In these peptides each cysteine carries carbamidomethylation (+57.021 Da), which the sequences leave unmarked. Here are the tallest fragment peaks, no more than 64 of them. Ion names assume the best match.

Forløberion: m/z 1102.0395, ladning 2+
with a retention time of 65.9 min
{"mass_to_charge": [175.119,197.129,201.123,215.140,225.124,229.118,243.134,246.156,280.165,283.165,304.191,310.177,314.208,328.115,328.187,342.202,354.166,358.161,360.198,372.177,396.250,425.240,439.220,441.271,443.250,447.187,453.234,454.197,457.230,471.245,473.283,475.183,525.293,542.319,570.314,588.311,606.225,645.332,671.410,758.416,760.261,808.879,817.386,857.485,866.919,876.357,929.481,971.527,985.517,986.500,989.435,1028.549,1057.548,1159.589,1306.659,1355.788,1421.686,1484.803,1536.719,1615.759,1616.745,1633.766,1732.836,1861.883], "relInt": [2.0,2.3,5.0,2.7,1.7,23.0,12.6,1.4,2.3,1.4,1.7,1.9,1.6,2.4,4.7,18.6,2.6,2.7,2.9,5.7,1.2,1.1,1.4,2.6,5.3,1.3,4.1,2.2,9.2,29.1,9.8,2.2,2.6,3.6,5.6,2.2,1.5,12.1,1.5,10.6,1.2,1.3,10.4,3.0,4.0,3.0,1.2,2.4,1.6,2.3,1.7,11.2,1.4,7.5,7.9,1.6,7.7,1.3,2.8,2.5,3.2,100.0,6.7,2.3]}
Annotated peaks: 175.119: y1 +R, 246.156: y2 +A, 360.198: y3 +N, 473.283: y4 +L, 588.311: y5 +D, 645.332: y6 +G, 758.416: y7 +I, 857.485: y8 +V, 971.527: y9 +N, 1028.549: y10 +G, 1159.589: y11 +M, 1306.659: y12 +F, 1421.686: y13 +D, 1536.719: y14 +D, 1633.766: y15 +P, 817.386: y15²⁺, 1732.836: y16 +V, 866.919: y16²⁺, 1861.883: y17 +E, 229.118: b2 +VE, 342.202: b3 +I, 471.245: b4 +E, 570.314: b5 +V, 1615.759: b15, 1616.745: y15-NH3, 808.879: y15-NH3²⁺, 453.234: b4-H2O, 201.123: a2, 314.208: a3, 443.250: a4, 542.319: a5, 197.129: VP internal, 215.140: EI-CO internal, 225.124: EI-H2O internal, 243.134: EI internal, 328.115: PDD internal, 354.166: EIE-H2O internal, 372.177: EIE internal, 475.183: PDDF internal, 606.225: PDDFM internal
Peptide call: VEIEVPDDFMGNVIGDLNAR
Assignment confidence: almost certain, 99%
PTMs: none | Molecular formula: C95H151N25O33S | Monoisotopic mass: 2202.0627 Da | Bond coverage: 18 of 19 | Organism: Synechocystis sp. | Neutral mass: 2202.064 Da

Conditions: organism=Synechocystis sp. PCC 6803 substr. GT-I. Sample conditions: strain: PCC 6803 substrain GT-I; material: cells; medium: BG-11; setting: turbidostat photobioreactor, artificial day-night light regime, 7% CO2. Protease: trypsin. Instrument used: Q Exactive HF. Fragmentation used: HCD.